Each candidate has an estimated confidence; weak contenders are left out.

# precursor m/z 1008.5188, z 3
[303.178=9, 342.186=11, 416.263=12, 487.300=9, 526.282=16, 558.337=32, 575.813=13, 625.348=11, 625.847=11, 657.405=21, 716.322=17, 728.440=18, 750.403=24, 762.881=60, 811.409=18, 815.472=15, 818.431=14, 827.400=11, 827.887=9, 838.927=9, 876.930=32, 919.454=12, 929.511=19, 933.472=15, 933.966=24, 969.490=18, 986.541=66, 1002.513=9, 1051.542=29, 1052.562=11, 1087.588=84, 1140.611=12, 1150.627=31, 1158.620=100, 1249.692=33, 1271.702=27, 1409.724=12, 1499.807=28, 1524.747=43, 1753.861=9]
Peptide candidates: {"VPGQLADRDVVVC[+57.0215]DPMLATGNSAVAALQR": "firm, 99%"}
Molecular formula: C127H215N39O42S2 | Calculated mass: 3022.5328 Da | Cleavages seen: 18 of 28 | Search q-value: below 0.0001 | Species: Myxococcus xanthus
Peak annotations: y2 (303.178); internal PML (342.186); y3 (416.263); y4 (487.300); b10^2 (526.282); y5 (558.337); b11^2 (575.813); b12^2 (625.348); b12^2+i (625.847); y6 (657.405); y7 (728.440); y15^2 (750.403); b14^2 (762.881); b15^2 (811.409); y8 (815.472); b16^2 (876.930); y9 (929.511); b17^2 (933.472); b17^2+i (933.966); y10 (986.541); precursor-18^3 (1002.513); b10 (1051.542); y11 (1087.588); y12-18 (1140.611); b11 (1150.627); y12 (1158.620); b12 (1249.692); y13 (1271.702); b13 (1409.724); y15 (1499.807); b14 (1524.747)

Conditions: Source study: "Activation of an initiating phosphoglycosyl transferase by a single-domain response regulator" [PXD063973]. Sample organism: Myxococcus xanthus DK 1622. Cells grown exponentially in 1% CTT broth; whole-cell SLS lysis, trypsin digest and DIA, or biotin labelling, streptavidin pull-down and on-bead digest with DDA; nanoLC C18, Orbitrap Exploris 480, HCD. Sample details: strain: DK1622 background; material: cells. Peptides were produced with trypsin as the protease. Run on Orbitrap Exploris 480, fragmented with HCD.